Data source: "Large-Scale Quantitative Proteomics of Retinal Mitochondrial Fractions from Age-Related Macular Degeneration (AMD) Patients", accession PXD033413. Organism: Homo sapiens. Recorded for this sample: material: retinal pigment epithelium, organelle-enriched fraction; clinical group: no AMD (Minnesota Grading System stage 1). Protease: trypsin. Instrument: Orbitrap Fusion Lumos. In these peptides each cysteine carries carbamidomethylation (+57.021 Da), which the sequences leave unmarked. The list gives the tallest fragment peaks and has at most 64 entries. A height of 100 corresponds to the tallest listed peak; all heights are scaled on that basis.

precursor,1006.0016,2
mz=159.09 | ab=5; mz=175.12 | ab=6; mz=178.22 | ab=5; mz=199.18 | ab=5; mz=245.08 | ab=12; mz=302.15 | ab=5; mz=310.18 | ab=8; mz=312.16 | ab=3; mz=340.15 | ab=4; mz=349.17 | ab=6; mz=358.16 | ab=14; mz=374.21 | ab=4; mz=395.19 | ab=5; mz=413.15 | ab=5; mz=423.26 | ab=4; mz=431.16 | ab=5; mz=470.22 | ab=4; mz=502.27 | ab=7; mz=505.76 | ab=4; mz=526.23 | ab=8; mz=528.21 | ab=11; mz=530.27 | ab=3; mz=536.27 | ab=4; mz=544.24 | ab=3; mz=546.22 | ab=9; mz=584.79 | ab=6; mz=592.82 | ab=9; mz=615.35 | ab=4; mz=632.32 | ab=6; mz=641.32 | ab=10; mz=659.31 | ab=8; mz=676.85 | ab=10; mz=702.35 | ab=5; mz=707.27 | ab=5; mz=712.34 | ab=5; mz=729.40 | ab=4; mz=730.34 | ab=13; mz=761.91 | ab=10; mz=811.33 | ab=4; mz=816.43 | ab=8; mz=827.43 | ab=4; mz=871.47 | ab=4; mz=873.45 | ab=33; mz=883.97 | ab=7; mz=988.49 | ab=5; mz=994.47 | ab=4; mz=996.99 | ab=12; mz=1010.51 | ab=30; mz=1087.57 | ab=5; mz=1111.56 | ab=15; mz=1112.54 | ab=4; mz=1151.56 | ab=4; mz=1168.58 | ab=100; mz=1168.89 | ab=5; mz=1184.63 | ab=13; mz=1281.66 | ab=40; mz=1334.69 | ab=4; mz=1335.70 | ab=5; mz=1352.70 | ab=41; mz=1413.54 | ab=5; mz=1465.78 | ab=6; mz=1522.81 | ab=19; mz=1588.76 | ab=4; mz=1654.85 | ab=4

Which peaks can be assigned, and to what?
175.12 y1 | 374.21 y3 | 502.27 y4 | 615.35 y5 | 729.40 y6 | 816.43 y7 | 873.45 y8 | 1010.51 y9 | 505.76 y9++ | 1111.56 y10 | 1168.58 y11 | 584.79 y11++ | 1281.66 y12 | 1352.70 y13 | 676.85 y13++ | 1465.78 y14 | 1522.81 y15 | 761.91 y15++ | 827.43 y16++ | 883.97 y17++ | 245.08 b2 | 358.16 b3 | 546.22 b5 | 659.31 b6 | 730.34 b7 | 1151.56 y11-NH3 | 632.32 y12-H2O++ | 1334.69 y13-H2O | 340.15 b3-H2O | 528.21 b5-H2O | 712.34 b7-H2O | 702.35 a7 | 996.99 precursor-H2O++ | 302.15 internal LMG | 1335.70 y13-H2O isotope

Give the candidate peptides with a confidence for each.
EDLMGLAIGTHGSNIQQAR (prob. 99%)

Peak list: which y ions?
y1, y3, y4, y5, y6, y7, y8, y9, y10, y11, y12, y13, y14, y15, y16 and y17.

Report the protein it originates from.
RNA-binding protein FXR1 (FXR1, P51114), residues 227 to 245.

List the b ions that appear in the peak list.
b2, b3, b5, b6 and b7.